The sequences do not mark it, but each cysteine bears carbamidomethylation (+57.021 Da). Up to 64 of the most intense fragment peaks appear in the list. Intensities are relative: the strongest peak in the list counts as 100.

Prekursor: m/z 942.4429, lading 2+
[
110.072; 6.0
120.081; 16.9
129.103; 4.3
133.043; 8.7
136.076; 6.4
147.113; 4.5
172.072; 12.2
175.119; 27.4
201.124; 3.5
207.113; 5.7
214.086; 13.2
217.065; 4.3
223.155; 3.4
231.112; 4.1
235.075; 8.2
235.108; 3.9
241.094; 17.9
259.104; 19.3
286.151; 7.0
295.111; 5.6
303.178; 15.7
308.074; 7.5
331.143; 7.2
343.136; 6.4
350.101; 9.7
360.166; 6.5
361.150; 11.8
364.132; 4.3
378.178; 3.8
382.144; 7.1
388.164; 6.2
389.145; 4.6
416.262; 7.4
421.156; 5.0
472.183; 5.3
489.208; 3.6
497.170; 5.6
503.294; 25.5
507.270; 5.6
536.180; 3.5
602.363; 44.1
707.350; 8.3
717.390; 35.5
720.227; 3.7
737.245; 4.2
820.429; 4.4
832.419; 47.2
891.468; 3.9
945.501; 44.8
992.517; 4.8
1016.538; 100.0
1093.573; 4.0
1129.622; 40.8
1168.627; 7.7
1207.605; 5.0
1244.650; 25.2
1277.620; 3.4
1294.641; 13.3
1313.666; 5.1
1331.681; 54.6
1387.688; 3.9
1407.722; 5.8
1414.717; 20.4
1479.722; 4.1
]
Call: GNSFM(ox)SDIAIDDVSIQR
Match confidence: 99%
Next best: none found
Formula: C78H126N22O30S | Calculated mass: 1882.8731 Da | Precursor error: -1.0 ppm | Cleavages seen: 14 of 16 | Precursor neutral mass: 1882.871 Da | Stretches of unproven order: G1-N2, F4-M5
Fragment assignments: [(120.08, "imm F"), (172.07, "b2"), (175.12, "y1"), (201.12, "internal SI"), (207.11, "internal SF-CO"), (217.07, "internal M(ox)S-H2O"), (231.11, "a3"), (235.08, "internal M(ox)S"), (235.11, "internal SF"), (241.09, "b3-H2O"), (259.10, "b3"), (286.15, "y2-NH3"), (295.11, "internal FM(ox)"), (303.18, "y2"), (350.10, "internal M(ox)SD"), (364.13, "internal SFM(ox)-H2O"), (382.14, "internal SFM(ox)"), (388.16, "b4-H2O"), (389.15, "b4-NH3"), (416.26, "y3"), (489.21, "b5-CH4SO"), (497.17, "internal FM(ox)SD"), (503.29, "y4"), (536.18, "b5-NH3"), (602.36, "y5"), (717.39, "y6"), (832.42, "y7"), (945.50, "y8"), (1016.54, "y9"), (1129.62, "y10"), (1244.65, "y11"), (1313.67, "y12-H2O"), (1331.68, "y12"), (1414.72, "y13-CH4SO")]

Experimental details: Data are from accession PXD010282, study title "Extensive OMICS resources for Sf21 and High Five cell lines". The study's record names Spodoptera frugiperda and Trichoplusia ni. Experimental condition: strain: Sf21; material: cells; extract: tryptic peptides, high pH reversed-phase prefractionated; method: MaxQuant Andromeda peak list, HCD FTMS. Digestion was done with trypsin. Charge deconvolution was applied to those fragments whose charge was readable.